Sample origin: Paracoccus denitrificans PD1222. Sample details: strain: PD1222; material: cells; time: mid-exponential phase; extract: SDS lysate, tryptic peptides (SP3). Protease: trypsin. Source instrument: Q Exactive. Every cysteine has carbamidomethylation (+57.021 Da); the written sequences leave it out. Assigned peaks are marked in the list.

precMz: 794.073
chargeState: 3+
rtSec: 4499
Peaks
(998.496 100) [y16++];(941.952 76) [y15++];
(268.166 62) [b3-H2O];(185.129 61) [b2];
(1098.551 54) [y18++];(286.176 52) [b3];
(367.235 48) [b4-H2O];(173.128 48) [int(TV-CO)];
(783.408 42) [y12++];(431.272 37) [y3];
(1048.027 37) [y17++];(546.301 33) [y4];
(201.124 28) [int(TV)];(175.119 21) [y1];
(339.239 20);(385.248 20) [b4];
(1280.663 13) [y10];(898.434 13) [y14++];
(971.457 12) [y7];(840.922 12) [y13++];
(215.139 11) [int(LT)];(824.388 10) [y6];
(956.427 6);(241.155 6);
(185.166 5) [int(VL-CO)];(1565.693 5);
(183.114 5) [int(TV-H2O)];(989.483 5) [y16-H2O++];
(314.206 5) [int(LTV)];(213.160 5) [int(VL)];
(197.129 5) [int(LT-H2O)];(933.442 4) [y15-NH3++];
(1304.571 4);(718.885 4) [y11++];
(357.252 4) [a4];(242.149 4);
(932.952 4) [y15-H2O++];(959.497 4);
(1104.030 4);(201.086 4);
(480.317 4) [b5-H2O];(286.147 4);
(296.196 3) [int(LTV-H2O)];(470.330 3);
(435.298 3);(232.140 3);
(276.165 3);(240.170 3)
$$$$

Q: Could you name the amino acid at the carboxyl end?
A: That is arginine (R).

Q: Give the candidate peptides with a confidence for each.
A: ALTVLSDDERPLVFYDDKQR
Probability correct: 0.99

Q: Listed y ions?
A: y1, y3, y4, y6, y7, y10, y11, y12, y13, y14, y15, y16, y17 and y18.